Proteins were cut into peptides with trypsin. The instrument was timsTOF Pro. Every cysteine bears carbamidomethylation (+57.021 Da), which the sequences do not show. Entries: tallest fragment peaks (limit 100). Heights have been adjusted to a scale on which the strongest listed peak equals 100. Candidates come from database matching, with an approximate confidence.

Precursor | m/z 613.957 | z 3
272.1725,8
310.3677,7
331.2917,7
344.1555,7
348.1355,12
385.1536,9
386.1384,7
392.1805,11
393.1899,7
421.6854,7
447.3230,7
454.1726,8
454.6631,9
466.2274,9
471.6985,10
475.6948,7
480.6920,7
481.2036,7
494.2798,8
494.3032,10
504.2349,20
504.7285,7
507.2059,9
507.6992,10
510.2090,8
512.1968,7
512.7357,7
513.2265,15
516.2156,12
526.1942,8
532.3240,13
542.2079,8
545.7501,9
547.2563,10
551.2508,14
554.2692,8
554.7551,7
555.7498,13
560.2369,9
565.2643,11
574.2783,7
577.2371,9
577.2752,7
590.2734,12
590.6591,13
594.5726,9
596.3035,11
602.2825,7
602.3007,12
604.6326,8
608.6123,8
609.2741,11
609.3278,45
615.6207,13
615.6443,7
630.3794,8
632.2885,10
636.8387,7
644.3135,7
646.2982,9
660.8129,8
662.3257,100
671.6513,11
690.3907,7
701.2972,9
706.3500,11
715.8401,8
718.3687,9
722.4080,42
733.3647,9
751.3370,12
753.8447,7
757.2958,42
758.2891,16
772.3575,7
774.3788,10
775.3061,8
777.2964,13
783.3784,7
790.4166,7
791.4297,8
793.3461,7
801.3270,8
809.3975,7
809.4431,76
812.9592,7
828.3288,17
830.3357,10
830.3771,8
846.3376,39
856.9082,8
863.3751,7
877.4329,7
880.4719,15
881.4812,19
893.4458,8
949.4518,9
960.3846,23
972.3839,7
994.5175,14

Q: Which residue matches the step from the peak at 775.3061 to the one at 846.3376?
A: Gap 71.0315: alanine (A), residue mass 71.0371.

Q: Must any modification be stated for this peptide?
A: No modification to report.

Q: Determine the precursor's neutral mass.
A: Result 1838.849 Da; calc: (m/z − 1.00728) × 3.

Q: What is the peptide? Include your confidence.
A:
* EMNREDANASLDYIAK - very strong

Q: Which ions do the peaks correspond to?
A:
  344.1555 ANAS internal
  392.1805 LDY internal
  471.6985 b8-H2O^2+
  480.6920 b8^2+
  494.3032 y4
  507.2059 b9-H2O^2+
  507.6992 b9-NH3^2+
  513.2265 b4-H2O
  516.2156 b9^2+
  609.3278 y5
  722.4080 y6
  733.3647 y13^2+
  757.2958 b6-H2O
  758.2891 b6-NH3
  775.3061 b6
  791.4297 y7-H2O
  809.4431 y7
  828.3288 b7-H2O
  846.3376 b7
  880.4719 y8
  960.3846 b8
  994.5175 y9

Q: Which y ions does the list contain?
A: y4, y5, y6, y7, y8, y9 and y13.